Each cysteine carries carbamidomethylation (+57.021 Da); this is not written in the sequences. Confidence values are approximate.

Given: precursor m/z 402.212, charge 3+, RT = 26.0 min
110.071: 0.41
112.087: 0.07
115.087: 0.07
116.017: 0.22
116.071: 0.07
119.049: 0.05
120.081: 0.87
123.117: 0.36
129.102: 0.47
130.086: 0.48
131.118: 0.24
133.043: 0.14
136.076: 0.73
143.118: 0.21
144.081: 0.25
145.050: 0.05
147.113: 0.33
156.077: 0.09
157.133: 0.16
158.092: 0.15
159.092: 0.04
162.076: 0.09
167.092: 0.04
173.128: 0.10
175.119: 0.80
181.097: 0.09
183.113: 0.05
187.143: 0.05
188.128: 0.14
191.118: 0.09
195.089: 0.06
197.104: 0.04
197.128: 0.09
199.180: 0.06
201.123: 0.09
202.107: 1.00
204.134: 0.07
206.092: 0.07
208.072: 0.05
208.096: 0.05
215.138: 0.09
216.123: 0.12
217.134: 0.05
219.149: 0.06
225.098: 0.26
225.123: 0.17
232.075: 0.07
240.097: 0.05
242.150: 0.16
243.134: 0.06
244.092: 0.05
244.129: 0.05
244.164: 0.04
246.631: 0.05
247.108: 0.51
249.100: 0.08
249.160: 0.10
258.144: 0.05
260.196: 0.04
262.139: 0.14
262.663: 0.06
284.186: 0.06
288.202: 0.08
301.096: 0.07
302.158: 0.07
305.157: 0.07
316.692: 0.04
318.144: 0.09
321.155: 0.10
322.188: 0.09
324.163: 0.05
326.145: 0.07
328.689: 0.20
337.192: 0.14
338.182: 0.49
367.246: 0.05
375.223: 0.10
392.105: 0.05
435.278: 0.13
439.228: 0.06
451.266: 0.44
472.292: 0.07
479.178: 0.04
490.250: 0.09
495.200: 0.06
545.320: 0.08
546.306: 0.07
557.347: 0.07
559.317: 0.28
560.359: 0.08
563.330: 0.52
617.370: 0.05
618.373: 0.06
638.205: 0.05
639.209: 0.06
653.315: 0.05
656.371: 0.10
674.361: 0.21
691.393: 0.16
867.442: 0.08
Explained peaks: 147.113 = y1 | 262.139 = y2 | 375.223 = y3 | 490.250 = y4 | 653.315 = y5 | 867.442 = y7 | 201.123 = b2 | 338.182 = b3 | 439.228 = b4 | 129.102 = y1-H2O | 130.086 = y1-NH3 | 244.129 = y2-H2O | 183.113 = b2-H2O | 173.128 = a2 | 326.145 = int. SHT | 110.071 = H immonium | 136.076 = Y immonium
Matches:
1. ISHTLYDLDK - 99%
Chemical formula: C54H85N13O18; Intensity explained: 25%; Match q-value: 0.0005; Source protein: Cryptochrome-1 (CRY1, Q16526); Residues: 128-137; Organism: Homo sapiens; Observed mass: 1203.614 Da

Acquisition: Sample origin: Homo sapiens. Sample details: strain: HEK293T; material: cells; genotype: overexpression of Flag-CaMKK2; treatment: pull-down with bait Flag-CaMKK2; extract: anti-Flag immunoprecipitate. Proteins were cut into peptides with trypsin. Fragmentation: HCD; instrument: Q Exactive.